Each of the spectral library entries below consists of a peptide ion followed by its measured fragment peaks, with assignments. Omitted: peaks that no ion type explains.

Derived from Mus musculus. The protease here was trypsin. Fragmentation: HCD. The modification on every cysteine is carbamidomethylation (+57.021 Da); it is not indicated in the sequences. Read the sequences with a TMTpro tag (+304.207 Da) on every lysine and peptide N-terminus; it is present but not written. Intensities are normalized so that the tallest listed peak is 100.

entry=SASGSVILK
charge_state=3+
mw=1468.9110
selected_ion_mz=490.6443
# | Ion m/z | rel. int. | annotation
---: | ---: | ---: | ---:
1 | 451.320 | 100 | y1
2 | 564.404 | 100 | y2
3 | 793.437 | 91 | b6
4 | 694.369 | 68 | b5
5 | 676.358 | 56 | b5-H2O
6 | 677.488 | 28 | y3
7 | 906.522 | 18 | b7
8 | 775.427 | 17 | b6-H2O
9 | 607.337 | 12 | b4
10 | 765.443 | 11 | a6
11 | 199.181 | 8 | internal-IL-CO
12 | 463.284 | 7 | b2
13 | 666.374 | 5 | a5
14 | 550.316 | 5 | b3
15 | 282.706 | 5 | y2++
16 | 227.175 | 4 | internal-IL
17 | 305.214 | 4 | cleaved tag
18 | 185.165 | 3 | internal-VI-CO
19 | 392.246 | 3 | b1
20 | 589.327 | 2 | b4-H2O
21 | 776.557 | 1 | y4
22 | 213.160 | 1 | internal-VI
23 | 434.294 | 1 | y1-NH3
//
ID confidence: very high, 99%

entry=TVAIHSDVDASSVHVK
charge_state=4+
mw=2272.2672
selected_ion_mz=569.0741
# | Ion m/z | rel. int. | annotation
---: | ---: | ---: | ---:
1 | 689.452 | 100 | b4
2 | 451.320 | 96 | y1
3 | 550.389 | 86 | y2
4 | 576.368 | 71 | b3
5 | 344.227 | 46 | y3++
6 | 724.389 | 43 | y11++
7 | 735.382 | 39 | b12-H2O++
8 | 687.447 | 38 | y3
9 | 621.836 | 32 | b9++
10 | 514.790 | 26 | b7++
11 | 784.916 | 22 | b13-H2O++
12 | 657.353 | 22 | b10++
13 | 555.321 | 20 | b8-H2O++
14 | 413.759 | 17 | b5++
15 | 792.919 | 16 | y12++
16 | 564.322 | 16 | b8++
17 | 700.871 | 16 | b11++
18 | 505.331 | 15 | b2
19 | 680.874 | 14 | y10++
20 | 691.866 | 13 | b11-H2O++
21 | 516.313 | 13 | y7++
22 | 528.949 | 12 | y12+++
23 | 457.275 | 11 | b6++
24 | 237.135 | 10 | internal-VH
25 | 564.572 | 9 | precursor-H2O++++
26 | 575.302 | 9 | b14+++
27 | 623.360 | 8 | y9++
28 | 209.139 | 8 | internal-VH-CO
29 | 661.456 | 8 | a4
30 | 744.386 | 7 | b12++
31 | 573.825 | 7 | y8++
32 | 305.214 | 7 | cleaved tag
33 | 786.516 | 6 | y4
34 | 406.262 | 6 | b1
35 | 826.510 | 6 | b5
36 | 225.098 | 5 | internal-HS
37 | 783.912 | 4 | y12-H2O++
38 | 548.374 | 4 | a3
//
ID confidence: very high, 99%

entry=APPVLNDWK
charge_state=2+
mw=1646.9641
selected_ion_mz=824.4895
# | Ion m/z | rel. int. | annotation
---: | ---: | ---: | ---:
1 | 1272.728 | 100 | y8
2 | 376.252 | 86 | b1
3 | 636.868 | 47 | y8++
4 | 637.401 | 33 | y2
5 | 348.256 | 19 | a1
6 | 451.320 | 19 | y1
7 | 636.334 | 19 | internal-PPVLND
8 | 305.214 | 16 | cleaved tag
9 | 866.470 | 15 | y4
10 | 979.552 | 14 | y5
11 | 1011.583 | 14 | b7
12 | 752.427 | 10 | y3
13 | 1175.675 | 9 | y7
14 | 669.426 | 6 | b4
15 | 473.306 | 6 | b2
16 | 294.181 | 5 | internal-PPV
17 | 1255.696 | 4 | y8-NH3
18 | 782.514 | 4 | b5
19 | 1254.711 | 3 | y8-H2O
20 | 521.308 | 3 | internal-PPVLN
21 | 407.266 | 3 | internal-PPVL
//
ID confidence: very high, 99%

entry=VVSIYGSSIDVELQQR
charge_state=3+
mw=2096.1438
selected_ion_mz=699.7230
# | Ion m/z | rel. int. | annotation
---: | ---: | ---: | ---:
1 | 136.076 | 100 | immonium Y
2 | 887.458 | 97 | y7
3 | 703.467 | 95 | b4
4 | 590.383 | 45 | b3
5 | 673.363 | 42 | y5
6 | 772.431 | 39 | y6
7 | 1000.542 | 27 | y8
8 | 685.457 | 26 | b4-H2O
9 | 544.320 | 26 | y4
10 | 866.531 | 24 | b5
11 | 572.373 | 23 | b3-H2O
12 | 1079.605 | 22 | b8-H2O
13 | 1231.629 | 20 | y11
14 | 431.236 | 16 | y3
15 | 1087.574 | 15 | y9
16 | 503.352 | 14 | b2
17 | 404.283 | 14 | b1
18 | 923.552 | 14 | b6
19 | 175.119 | 14 | y1
20 | 303.178 | 11 | y2
21 | 1174.606 | 10 | y10
22 | 173.128 | 10 | internal-SI-CO
23 | 221.092 | 9 | internal-YG
24 | 290.114 | 8 | internal-YGS-H2O
25 | 675.473 | 8 | a4
26 | 1010.585 | 7 | b7
27 | 870.432 | 6 | y7-NH3
28 | 1394.691 | 6 | y12
29 | 316.150 | 5 | internal-SID
30 | 229.118 | 5 | internal-ID
31 | 992.573 | 5 | b7-H2O
32 | 1097.618 | 4 | b8
33 | 201.123 | 4 | internal-SI
34 | 1325.728 | 4 | b10
35 | 286.151 | 4 | y2-NH3
36 | 187.108 | 4 | internal-VS
37 | 1213.618 | 4 | y11-H2O
38 | 376.288 | 3 | a1
39 | 308.124 | 3 | internal-YGS
40 | 414.211 | 3 | y3-NH3
41 | 655.355 | 3 | y5-H2O
42 | 344.145 | 3 | internal-DVE
43 | 869.448 | 2 | y7-H2O
//
ID confidence: very high, 99%